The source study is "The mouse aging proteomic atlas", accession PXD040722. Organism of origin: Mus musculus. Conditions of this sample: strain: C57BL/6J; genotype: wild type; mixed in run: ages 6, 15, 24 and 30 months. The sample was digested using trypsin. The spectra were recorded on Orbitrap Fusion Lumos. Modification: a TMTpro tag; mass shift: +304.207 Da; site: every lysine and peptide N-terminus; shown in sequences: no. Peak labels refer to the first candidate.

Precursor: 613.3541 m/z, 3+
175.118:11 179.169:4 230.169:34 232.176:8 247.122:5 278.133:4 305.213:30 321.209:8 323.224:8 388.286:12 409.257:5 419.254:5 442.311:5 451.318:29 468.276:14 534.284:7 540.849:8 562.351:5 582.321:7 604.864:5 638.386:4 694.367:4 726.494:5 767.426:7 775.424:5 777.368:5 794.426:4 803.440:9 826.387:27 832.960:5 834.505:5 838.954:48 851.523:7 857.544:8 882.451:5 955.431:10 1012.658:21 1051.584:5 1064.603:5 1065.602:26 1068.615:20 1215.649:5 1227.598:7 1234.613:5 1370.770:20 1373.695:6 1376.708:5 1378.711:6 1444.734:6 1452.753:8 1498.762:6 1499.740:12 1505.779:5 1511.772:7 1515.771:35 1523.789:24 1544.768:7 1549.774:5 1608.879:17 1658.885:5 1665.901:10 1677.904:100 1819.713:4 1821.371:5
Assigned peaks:
  451.318 y1 +K
  442.311 y2(2+) +K
  1012.658 y3 +E
  1370.770 y6 +NED
  468.276 b1 +Y
  582.321 b2 +N
  826.387 b4 +ED
  955.431 b5 +E
  694.367 b6(2+) +K
  305.213 whole tag
Match: YNEDEKK
Match confidence: 95%
PTMs: only the fixed ones | Explained intensity: 22% | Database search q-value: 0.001 | Protein match: Kelch-like protein 40 (Klhl40, Q9D783) | Location: 586-592 | Taxon: Mus musculus | Measured neutral mass: 1837.040 Da | Stretches of unproven order: E3-D4